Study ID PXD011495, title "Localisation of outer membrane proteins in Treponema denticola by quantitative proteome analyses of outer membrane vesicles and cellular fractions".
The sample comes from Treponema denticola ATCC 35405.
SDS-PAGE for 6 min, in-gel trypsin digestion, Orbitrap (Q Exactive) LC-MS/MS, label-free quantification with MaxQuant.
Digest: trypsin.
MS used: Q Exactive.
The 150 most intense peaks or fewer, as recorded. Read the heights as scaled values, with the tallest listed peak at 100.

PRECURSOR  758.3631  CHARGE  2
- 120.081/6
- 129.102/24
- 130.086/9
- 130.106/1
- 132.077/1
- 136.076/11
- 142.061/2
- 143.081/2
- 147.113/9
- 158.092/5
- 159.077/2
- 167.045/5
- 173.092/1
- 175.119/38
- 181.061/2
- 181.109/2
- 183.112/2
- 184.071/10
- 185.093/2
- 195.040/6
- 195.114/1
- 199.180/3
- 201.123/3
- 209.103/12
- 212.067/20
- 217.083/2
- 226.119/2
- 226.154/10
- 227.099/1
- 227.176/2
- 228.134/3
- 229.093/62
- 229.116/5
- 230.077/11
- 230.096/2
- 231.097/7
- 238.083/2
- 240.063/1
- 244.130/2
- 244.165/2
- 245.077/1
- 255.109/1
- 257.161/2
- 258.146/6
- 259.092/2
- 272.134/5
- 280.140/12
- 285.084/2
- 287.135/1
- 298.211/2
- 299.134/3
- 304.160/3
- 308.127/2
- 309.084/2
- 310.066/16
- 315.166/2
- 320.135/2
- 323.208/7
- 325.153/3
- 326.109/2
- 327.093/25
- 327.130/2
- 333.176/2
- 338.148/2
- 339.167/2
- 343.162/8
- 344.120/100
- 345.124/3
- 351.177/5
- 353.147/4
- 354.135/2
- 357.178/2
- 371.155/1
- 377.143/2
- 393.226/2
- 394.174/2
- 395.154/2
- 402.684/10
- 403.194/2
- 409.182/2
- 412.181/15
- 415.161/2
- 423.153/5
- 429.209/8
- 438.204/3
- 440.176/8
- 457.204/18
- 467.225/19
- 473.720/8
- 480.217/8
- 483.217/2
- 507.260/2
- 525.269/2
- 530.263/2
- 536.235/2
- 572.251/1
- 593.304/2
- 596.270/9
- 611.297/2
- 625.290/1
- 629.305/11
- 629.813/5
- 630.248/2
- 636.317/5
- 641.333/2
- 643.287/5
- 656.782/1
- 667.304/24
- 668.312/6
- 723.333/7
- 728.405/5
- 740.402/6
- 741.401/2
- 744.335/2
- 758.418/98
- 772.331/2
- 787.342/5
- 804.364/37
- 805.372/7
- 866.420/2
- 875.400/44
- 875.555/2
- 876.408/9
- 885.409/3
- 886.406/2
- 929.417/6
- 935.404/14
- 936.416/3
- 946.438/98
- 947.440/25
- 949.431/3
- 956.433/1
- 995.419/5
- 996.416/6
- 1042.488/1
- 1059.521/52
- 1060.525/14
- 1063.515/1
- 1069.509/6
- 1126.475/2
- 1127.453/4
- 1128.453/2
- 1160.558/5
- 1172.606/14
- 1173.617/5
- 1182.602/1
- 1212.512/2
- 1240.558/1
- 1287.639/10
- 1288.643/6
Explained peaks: 344.120 [b3], 946.438 [y8], 229.093 [b2], 1059.521 [y9], 875.400 [y7], 175.119 [y1], 804.364 [y6], 947.440 [y8 13C], 327.093 [b3-NH3], 667.304 [y5], 212.067 [b2-NH3], 467.225 [y3], 457.204 [b4], 1172.606 [y10], 1060.525 [y9 13C], 280.140 [int(AAH)], 209.103 [int(AH)], 136.076 [Imm-Y], 230.077 [int(ND)], 402.684 [y6++], 1287.639 [y11], 876.408 [y7 13C], 596.270 [y4], 473.720 [y8++], 429.209 [a4], 343.162 [int(NDL)], 440.176 [b4-NH3], 805.372 [y6 13C], 668.312 [y5 13C], 929.417 [y8-NH3], 1288.643 [y11 13C], 158.092 [y1-NH3], 351.177 [int(AAHA)], 787.342 [y6-NH3], 1173.617 [y10 13C], 229.116 [int(DL)], 304.160 [y2], 438.204 [y7++], 345.124 [b3 13C], 199.180 [int(LI-CO)], 201.123 [int(DL-CO)], 409.182 [int(AHAE)], 394.174 [y6-NH3++], 326.109 [b3-H2O], 143.081 [int(AA)], 227.176 [int(LI)], 320.135 [int(HAE-H2O)], 530.263 [y9++], 298.211 [int(LIA)], 338.148 [int(HAE)], 230.096 [b2 13C], 181.109 [int(AH-CO)], 393.226 [int(IAAH)], 287.135 [y2-NH3], 1042.488 [y9-NH3]
Top candidate: NNDLIAAHAEYER (99%)
Modifications: none | Calculated monoisotopic mass: 1514.7114 Da | Precursor error: +0.2 ppm | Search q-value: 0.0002 | Protein: Endonuclease MutS2 (mutS2, Q73MQ8) | Location: 234-246 | Precursor neutral mass: 1514.712 Da | Residues whose order the peaks leave open: none